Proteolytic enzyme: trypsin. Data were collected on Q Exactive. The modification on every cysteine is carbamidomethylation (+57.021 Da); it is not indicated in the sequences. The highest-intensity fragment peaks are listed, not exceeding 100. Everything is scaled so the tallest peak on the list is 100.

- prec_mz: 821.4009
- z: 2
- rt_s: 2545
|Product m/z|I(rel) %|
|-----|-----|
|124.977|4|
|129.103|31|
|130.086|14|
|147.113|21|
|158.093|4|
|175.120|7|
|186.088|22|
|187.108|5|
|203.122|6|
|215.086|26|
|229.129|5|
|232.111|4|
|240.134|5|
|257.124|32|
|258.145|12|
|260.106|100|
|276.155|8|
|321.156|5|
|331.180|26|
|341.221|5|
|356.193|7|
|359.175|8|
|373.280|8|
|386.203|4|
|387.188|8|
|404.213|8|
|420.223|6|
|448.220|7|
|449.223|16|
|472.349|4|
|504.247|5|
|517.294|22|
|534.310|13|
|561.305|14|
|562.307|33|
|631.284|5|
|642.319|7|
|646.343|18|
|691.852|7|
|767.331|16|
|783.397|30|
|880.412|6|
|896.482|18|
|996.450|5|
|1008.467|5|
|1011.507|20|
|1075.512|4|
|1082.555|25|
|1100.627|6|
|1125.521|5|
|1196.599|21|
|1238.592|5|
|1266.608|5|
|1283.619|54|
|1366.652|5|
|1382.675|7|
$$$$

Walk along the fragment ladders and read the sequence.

Neutral mass 1640.787 Da (precursor m/z 821.4009, 2+).

Reading from the C-terminal end, the y series starts at water plus a proton (19.018):
y1 147.113: +128.095 = K
y2 276.155: +129.042 = E
y3 404.213: +128.058 = Q
y4 517.294: +113.081 = L/I
y5 646.343: +129.049 = E
y6 783.397: +137.054 = H
y7 896.482: +113.085 = L/I
y8 1011.507: +115.025 = D
y9 1082.555: +71.048 = A
y10 1196.599: +114.044 = N
y11 1283.619: +87.020 = S
y12 1382.675: +99.056 = V
Gap between the last y ion and the whole peptide (MH+): 259.12 = possibly K + M (order not shown)

The b series is read from the N-terminus and starts from a proton (1.007):
b ion 260.106: +259.099 = possibly C(+57.02) + V, or M + Q (order not shown)
b ion 359.175: +99.069 = V
b ion 631.284: +272.109 = a gap, left open
b ion 996.450: +365.166 = a gap, left open
b ion 1238.592: +242.142 = possibly E + L/I, or K + N (order not shown)
b ion 1366.652: +128.060 = Q
Whole peptide (MH+, less water) minus the last b ion: 257.13 = possibly A + W, or E + K, or R + T (order not shown)

What the steps support is (259.099 Da)VSNADLHELQEK; they leave the rest open. Leu and Ile weigh the same, so both are written L.

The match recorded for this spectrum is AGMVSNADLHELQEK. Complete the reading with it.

The gap of 259.099 is AGM, calculated 259.099.
Its calculated mass is 1640.783 Da, and the precursor gives 1640.787.

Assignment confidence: 99%
Ions assigned:
129.103  y1-H2O
130.086  y1-NH3
147.113  y1
158.093  int NA-CO
186.088  int NA
187.108  int VS
232.111  a3
258.145  y2-H2O
260.106  b3
276.155  y2
331.180  a4
359.175  b4
386.203  y3-H2O
387.188  y3-NH3
404.213  y3
517.294  y4
631.284  b7
642.319  y11++
646.343  y5
691.852  y12++
783.397  y6
896.482  y7
996.450  b10
1011.507  y8
1082.555  y9
1125.521  b11
1196.599  y10
1238.592  b12
1266.608  y11-NH3
1283.619  y11
1366.652  b13
1382.675  y12